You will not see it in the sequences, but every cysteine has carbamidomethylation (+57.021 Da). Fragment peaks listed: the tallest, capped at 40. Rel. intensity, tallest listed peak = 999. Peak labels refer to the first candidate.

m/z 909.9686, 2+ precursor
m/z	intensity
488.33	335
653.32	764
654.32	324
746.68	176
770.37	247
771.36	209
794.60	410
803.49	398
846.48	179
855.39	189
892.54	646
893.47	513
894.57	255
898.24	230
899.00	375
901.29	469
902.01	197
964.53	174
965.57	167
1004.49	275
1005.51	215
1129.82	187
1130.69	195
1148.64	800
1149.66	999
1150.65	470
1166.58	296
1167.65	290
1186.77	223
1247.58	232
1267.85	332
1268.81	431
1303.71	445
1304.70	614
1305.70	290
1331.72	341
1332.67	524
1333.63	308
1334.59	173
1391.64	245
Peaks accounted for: y4 (488.33), y7 +YLE (893.47), y8 +A (964.53), y9 +W(ox) (1166.58), y10 +H (1303.71), b6 (653.32), b7 +W(ox) (855.39), b11 (1331.72), precursor-H2O++ (901.29), b6 isotope (654.32), y7 isotope (894.57)
Best hit: TMIAVHW(ox)AYLEPMLK, 60%; TM(ox)IAVHWAYLEPMLK, 25%
Taxon: Chlamydomonas reinhardtii | Measured neutral mass: 1817.923 Da

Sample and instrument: organism=Chlamydomonas reinhardtii. Sample conditions: run type: fraction series; material: whole cells; fraction: 50. Proteolytic enzyme: trypsin. Fragment ions were generated by CID. Fragment m/z values are accurate only to about 0.5.